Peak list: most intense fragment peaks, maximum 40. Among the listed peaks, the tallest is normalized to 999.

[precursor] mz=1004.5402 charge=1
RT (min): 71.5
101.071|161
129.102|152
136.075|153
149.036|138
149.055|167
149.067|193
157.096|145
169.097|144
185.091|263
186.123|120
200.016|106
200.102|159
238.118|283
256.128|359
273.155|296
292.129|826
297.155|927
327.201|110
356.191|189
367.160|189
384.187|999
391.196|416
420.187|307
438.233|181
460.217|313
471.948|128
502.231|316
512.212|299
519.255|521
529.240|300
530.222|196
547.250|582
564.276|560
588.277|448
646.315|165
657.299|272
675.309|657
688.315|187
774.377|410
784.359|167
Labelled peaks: 185.091 -> b2; 256.128 -> b3; 384.187 -> b4; 547.250 -> b5; 675.309 -> b6; 774.377 -> b7; 367.160 -> b4-NH3; 529.240 -> b5-H2O; 530.222 -> b5-NH3; 657.299 -> b6-H2O; 157.096 -> a2; 356.191 -> a4; 519.255 -> a5; 297.155 -> internal PAQ; 327.201 -> internal QVV; 391.196 -> internal YQV; 420.187 -> internal QYQ; 460.217 -> internal PAQY; 588.277 -> internal PAQYQ; 101.071 -> imm Q; 136.075 -> imm Y
Proposed peptides:
1) SPAQYQVVL 0.99
Mods: none
Matched intensity: 63%
Bonds covered: 6 of 8
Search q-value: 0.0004
Neutral mass: 1003.533 Da
Order taken from the database: S1-P2, V8-L9

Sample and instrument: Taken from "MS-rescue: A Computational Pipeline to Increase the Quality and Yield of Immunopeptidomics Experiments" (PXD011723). The sample material stems from Homo sapiens. Undigested sample; no protease applied. Mass spectrometer used: Orbitrap Fusion Lumos.